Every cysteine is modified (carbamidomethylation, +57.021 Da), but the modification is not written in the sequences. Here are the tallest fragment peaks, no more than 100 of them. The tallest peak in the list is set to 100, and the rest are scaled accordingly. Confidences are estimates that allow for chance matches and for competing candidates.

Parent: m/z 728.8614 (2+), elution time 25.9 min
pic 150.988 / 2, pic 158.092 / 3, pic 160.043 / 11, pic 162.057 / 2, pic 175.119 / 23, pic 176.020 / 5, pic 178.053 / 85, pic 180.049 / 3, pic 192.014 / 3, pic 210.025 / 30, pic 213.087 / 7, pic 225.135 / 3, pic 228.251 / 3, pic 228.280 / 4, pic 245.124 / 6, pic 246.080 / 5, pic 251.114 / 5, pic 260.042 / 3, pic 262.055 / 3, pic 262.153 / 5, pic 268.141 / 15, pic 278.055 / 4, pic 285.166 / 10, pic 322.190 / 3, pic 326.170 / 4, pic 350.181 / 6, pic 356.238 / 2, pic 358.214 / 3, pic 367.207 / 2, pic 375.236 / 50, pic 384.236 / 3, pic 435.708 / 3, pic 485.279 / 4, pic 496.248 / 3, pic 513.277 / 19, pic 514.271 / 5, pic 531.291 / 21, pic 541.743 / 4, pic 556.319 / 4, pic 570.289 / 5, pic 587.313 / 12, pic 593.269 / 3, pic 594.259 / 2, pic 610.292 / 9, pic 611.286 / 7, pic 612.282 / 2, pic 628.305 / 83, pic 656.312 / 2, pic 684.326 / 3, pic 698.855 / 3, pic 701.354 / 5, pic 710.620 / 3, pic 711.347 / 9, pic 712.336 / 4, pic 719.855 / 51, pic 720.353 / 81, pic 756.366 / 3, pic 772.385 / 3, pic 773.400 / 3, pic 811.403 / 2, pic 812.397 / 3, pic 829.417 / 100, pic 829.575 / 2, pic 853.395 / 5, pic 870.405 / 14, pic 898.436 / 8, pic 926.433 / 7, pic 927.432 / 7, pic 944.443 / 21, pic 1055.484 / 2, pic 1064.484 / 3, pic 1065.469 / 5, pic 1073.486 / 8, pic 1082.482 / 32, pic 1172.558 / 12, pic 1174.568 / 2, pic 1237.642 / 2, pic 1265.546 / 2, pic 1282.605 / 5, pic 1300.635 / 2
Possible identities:
  QRVEN[+0.9840]GANPDLSR: 99%
PTMs: deamidation on N5
Chemical formula: C58H97N21O23
Monoisotopic mass: 1455.7066 Da
Mass error: +1.1 ppm
Explained intensity: 71%
Backbone bonds with an ion: 10 of 12
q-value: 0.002
Protein: Vitellogenin (DBV15_01195, A0A4S2JB42)
Residues: 2896-2908
Observed mass: 1455.708 Da
Peak labels:
ion	m/z
y1	175.119
y2	262.153
y3	375.236
y5	587.313
y6	701.354
y7	772.385
y8	829.417
y9	944.443
y10	1073.486
y11	1172.558
b2	285.166
b3	384.236
b4	513.277
b5	628.305
b7	756.366
b8	870.405
b8++	435.708
b10	1082.482
b10++	541.743
b12	1282.605
y1-NH3	158.092
y2-NH3	245.124
y3-NH3	358.214
y5-NH3	570.289
y6-NH3	684.326
y8-H2O	811.403
y8-NH3	812.397
y9-H2O	926.433
y9-NH3	927.432
y10-H2O	1055.484
y12-NH3++	656.312
b2-NH3	268.141
b3-NH3	367.207
b4-NH3	496.248
b5-H2O	610.292
b5-NH3	611.286
b8-NH3	853.395
b10-H2O	1064.484
b10-NH3	1065.469
a3	356.238
p-H2O++	719.855
p-NH3++	720.353
internal PD	213.087
internal PDL	326.170

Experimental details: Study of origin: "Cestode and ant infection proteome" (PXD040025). The sample originates from Temnothorax nylanderi. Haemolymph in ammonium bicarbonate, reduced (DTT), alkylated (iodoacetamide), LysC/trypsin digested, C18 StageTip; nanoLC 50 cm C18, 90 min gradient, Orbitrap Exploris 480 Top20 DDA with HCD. Enzymatic digestion was performed using trypsin. Method used for fragmentation: HCD.